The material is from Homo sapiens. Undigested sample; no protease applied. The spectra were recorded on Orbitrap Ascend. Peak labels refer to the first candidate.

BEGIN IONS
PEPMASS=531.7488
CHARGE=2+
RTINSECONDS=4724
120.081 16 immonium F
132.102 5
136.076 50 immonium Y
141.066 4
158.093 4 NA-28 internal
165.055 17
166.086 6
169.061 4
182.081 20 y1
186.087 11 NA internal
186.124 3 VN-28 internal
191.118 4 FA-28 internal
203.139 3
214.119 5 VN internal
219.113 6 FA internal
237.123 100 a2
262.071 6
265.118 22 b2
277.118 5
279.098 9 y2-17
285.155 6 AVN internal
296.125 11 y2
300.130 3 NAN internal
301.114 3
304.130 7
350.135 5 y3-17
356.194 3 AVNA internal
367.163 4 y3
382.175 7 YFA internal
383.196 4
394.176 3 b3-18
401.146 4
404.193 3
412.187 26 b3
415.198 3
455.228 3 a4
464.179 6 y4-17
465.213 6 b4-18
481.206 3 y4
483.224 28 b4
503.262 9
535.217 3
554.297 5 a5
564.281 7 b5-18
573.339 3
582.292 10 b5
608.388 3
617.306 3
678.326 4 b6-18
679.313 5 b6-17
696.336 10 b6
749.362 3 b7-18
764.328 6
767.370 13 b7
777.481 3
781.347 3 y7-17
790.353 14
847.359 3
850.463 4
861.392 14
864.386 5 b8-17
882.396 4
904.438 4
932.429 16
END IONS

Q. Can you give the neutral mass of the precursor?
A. 1061.483 Da, which is the difference m/z − 1.00728 multiplied by 2.

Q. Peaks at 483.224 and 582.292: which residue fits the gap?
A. The step is 99.068; valine (V) has residue mass 99.068 and matches it.

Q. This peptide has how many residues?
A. The peptide is 9 residues long.

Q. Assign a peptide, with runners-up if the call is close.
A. TYFAVNANY (prob. 99%)

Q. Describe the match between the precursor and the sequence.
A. Taking 531.7482 as the calculated m/z, the error equals +1.2 ppm.

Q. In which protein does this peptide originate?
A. Protein mono-ADP-ribosyltransferase PARP14 (PARP14, Q460N5), residues 1713 to 1721.

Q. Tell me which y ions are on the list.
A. y1, y2, y3 and y4.